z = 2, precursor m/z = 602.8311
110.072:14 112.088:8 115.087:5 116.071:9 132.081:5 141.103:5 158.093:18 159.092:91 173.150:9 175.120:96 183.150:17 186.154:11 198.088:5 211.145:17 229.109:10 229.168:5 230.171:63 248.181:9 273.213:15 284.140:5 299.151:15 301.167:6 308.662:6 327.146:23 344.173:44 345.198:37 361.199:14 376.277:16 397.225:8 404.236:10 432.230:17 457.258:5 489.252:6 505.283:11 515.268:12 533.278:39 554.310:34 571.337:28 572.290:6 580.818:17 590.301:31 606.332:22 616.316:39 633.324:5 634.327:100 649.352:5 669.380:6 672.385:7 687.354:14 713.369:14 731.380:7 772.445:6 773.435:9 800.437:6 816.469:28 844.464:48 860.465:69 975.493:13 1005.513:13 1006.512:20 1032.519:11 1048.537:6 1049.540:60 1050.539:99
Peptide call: (+229.16)-N(+0.98)STTPLWR
How sure: 0.99
Next best: none in contention
Mods: a TMT 6/10/11-plex tag on the N-terminus and deamidation on N1
Elemental formula: C51[13C]4H86N13[15N]O16
Calculated mass: 1203.6451 Da
Precursor mass error: +2.1 ppm
Matched intensity: 65%
Protein: Tetraspanin-9 (Tspan9, Q8BJU2)
Position in protein: 180-187
Protein's organism: Mus musculus
Observed mass: 1203.648 Da
Residues whose order the peaks leave open: none
Ion assignments: [(175.120, "y1 +R"), (361.199, "y2 +W"), (571.337, "y4 +PL"), (672.385, "y5 +T"), (773.435, "y6 +T"), (860.465, "y7 +S"), (345.198, "b1 +(+229.16)-N(+0.98)"), (432.230, "b2 +S"), (533.278, "b3 +T"), (634.327, "b4 +T"), (731.380, "b5 +P"), (844.464, "b6 +L"), (158.093, "y1-17"), (344.173, "y2-17"), (457.258, "y3-17"), (554.310, "y4-17"), (515.268, "b3-18"), (616.316, "b4-18"), (713.369, "b5-18"), (404.236, "a2"), (505.283, "a3"), (606.332, "a4"), (816.469, "a6"), (183.150, "int(PL-28)"), (211.145, "int(PL)"), (397.225, "int(PLW)"), (112.088, "imm R-17"), (159.092, "imm W"), (230.171, "tag ion")]

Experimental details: The sample analysed here came from Mus musculus. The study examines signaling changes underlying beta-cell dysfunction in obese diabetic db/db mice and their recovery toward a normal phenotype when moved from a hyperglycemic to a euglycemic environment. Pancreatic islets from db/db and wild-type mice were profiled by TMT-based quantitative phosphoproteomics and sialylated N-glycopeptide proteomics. The sample: strain: C57BL/6J; material: pancreatic islets.